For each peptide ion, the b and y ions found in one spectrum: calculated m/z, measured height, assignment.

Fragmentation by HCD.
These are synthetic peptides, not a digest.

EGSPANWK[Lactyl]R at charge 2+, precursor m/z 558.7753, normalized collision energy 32
175.1190 (307) y1
187.0713 (179) b2
274.1034 (63) b3
338.1823 (30) y4^2+
375.2350 (272) y2
422.2272 (999) y6^2+
442.1932 (31) b5
465.7432 (73) y7^2+
494.2540 (5) y8^2+
556.2361 (8) b6
561.3143 (380) y3
675.3573 (688) y4
746.3944 (439) y5
843.4471 (646) y6
930.4792 (47) y7
987.5007 (37) y8

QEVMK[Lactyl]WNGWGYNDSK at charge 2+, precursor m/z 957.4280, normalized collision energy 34
147.1128 (512) y1
234.1448 (497) y2
258.1085 (845) b2
349.1718 (153) y3
357.1768 (679) b3
463.2147 (423) y4
626.2780 (277) y5
683.2995 (999) y6
869.3788 (360) y7
926.4003 (736) y8
1040.4432 (583) y9
1226.5225 (439) y10
1426.6385 (188) y11

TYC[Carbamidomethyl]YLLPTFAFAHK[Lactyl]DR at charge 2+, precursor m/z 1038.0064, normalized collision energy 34
175.1190 (999) y1
265.1183 (125) b2
490.2620 (103) y3
1164.5796 (133) y9
1261.6324 (900) y10
1374.7164 (221) y11
1487.8005 (81) y12

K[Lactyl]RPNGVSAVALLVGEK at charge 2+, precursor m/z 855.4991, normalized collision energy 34
147.1128 (646) y1
276.1554 (108) y2
333.1768 (999) y3
357.2245 (259) b2
432.2453 (543) y4
441.7432 (390) b8^2+
491.2774 (703) b9^2+
526.7960 (966) b10^2+
545.3293 (312) y5
583.3380 (246) b11^2+
639.8801 (77) b12^2+
658.4134 (87) y6
724.4100 (104) b6
729.4505 (124) y7
782.4463 (64) b15^2+
811.4421 (53) b7
882.4792 (504) b8
981.5476 (233) b9
986.5881 (75) y10
1052.5847 (953) b10
1165.6688 (795) b11
1278.7528 (484) b12
1353.7737 (127) y14
1377.8213 (491) b13
1434.8428 (200) b14
1563.8854 (192) b15

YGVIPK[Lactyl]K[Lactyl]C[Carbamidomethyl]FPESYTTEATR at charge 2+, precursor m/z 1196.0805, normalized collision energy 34
175.1190 (364) y1
221.0921 (999) b2
320.1605 (783) b3
347.2037 (162) y3
678.3417 (120) y6
928.4371 (213) y8
1154.5323 (867) y10
1301.6008 (302) y11

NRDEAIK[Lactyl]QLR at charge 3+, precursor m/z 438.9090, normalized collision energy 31
144.6051 (2) y2^2+
175.1190 (282) y1
193.5928 (2) b3^2+
208.6344 (17) y3^2+
258.1141 (64) b4^2+
271.1513 (68) b2
288.2030 (246) y2
293.6326 (32) b5^2+
308.6925 (201) y4^2+
350.1747 (2) b6^2+
365.2345 (124) y5^2+
386.1783 (85) b3
400.7531 (2) y6^2+
416.2616 (635) y3
450.2327 (14) b7^2+
515.2208 (530) b4
570.8040 (4) b9^2+
586.2579 (939) b5
600.8384 (10) y9^2+
616.3777 (999) y4
699.3420 (298) b6
729.4617 (211) y5
800.4988 (18) y6
899.4581 (29) b7
1027.5167 (11) b8

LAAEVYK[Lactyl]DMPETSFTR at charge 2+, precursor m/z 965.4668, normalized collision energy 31
175.1190 (155) y1
185.1284 (401) b2
256.1656 (336) b3
276.1666 (100) y2
385.2082 (548) b4
423.2350 (77) y3
484.2766 (181) b5
484.7289 (9) y8^2+
510.2671 (97) y4
547.2653 (33) b9^2+
611.3148 (174) y5
642.3005 (12) y10^2+
647.3399 (101) b6
723.8321 (26) y11^2+
740.3574 (50) y6
837.4101 (999) y7
847.4560 (66) b7
962.4829 (76) b8
968.4506 (487) y8
1083.4775 (677) y9
1093.5234 (10) b9
1190.5762 (3) b10
1283.5936 (497) y10
1420.6665 (2) b12
1446.6570 (636) y11
1545.7253 (166) y12
1674.7679 (4) y13
1745.8051 (16) y14
1816.8422 (7) y15

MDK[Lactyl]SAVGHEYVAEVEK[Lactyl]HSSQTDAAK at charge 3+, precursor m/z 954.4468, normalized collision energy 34
147.1128 (542) y1
218.1499 (409) y2
289.1870 (309) y3
404.2140 (131) y4
447.1908 (587) b3
472.7253 (183) y9^2+
505.2617 (319) y5
572.7833 (151) y10^2+
595.7610 (125) b10^2+
605.2599 (207) b5
633.3203 (146) y6
686.8388 (153) y12^2+
720.3522 (308) y7
807.3843 (999) y8
859.3905 (240) b15^2+
898.4088 (161) b8
944.4432 (639) y9
1027.4513 (131) b9
1144.5593 (383) y10
1190.5146 (196) b10
1273.6019 (208) y11
1489.6627 (162) b13
1572.7500 (210) y14
1717.7738 (202) b15

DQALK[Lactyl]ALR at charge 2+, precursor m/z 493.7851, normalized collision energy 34
175.1190 (209) y1
244.0928 (481) b2
280.1818 (13) y4^2+
288.2030 (110) y2
315.1299 (188) b3
336.7238 (37) y5^2+
359.2401 (269) y3
559.3562 (526) y4
672.4403 (469) y5
743.4774 (999) y6

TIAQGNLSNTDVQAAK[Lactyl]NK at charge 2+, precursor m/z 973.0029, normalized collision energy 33
147.1128 (94) y1
215.1390 (642) b2
261.1557 (461) y2
286.1761 (158) b3
414.2347 (91) b4
461.2718 (579) y3
471.2562 (128) b5
532.3090 (582) y4
585.2991 (135) b6
603.3461 (652) y5
698.3832 (99) b7
731.4046 (469) y6
830.4730 (358) y7
945.5000 (367) y8
1046.5476 (289) y9
1160.5906 (466) y10
1247.6227 (999) y11
1360.7067 (273) y12
1474.7496 (157) y13
1531.7711 (390) y14
1730.8668 (72) y16

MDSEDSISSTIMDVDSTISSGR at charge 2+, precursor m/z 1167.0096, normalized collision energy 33
175.1190 (118) y1
232.1404 (105) y2
247.0747 (141) b2
319.1725 (107) y3
334.1067 (136) b3
406.2045 (392) y4
463.1493 (69) b4
519.2885 (123) y5
578.1763 (104) b5
620.3362 (122) y6
665.2083 (170) b6
707.3682 (644) y7
778.2924 (61) b7
822.3952 (383) y8
865.3244 (41) b8
921.4636 (434) y9
1036.4906 (456) y10
1167.5310 (870) y11
1280.6151 (386) y12
1381.6627 (359) y13
1468.6948 (361) y14
1555.7268 (999) y15
1668.8109 (105) y16
1755.8429 (69) y17
1870.8699 (48) y18

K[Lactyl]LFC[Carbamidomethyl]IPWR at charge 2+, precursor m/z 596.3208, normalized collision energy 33
175.1190 (933) y1
314.2074 (976) b2
458.2510 (999) y3
461.2758 (705) b3
571.3351 (298) y4

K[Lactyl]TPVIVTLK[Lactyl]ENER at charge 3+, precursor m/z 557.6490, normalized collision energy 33
175.1190 (190) y1
302.1711 (221) b2
304.1616 (38) y2
355.7260 (14) b6^2+
374.1852 (92) y5^2+
399.2238 (35) b3
406.2498 (24) b7^2+
418.2045 (208) y3
430.7272 (74) y6^2+
481.2511 (16) y7^2+
498.2922 (306) b4
547.2471 (582) y4
611.3763 (394) b5
710.4447 (135) b6
747.3632 (999) y5
811.4924 (51) b7
860.4472 (457) y6
924.5764 (22) b8
961.4949 (569) y7
1060.5634 (98) y8
1173.6473 (31) y9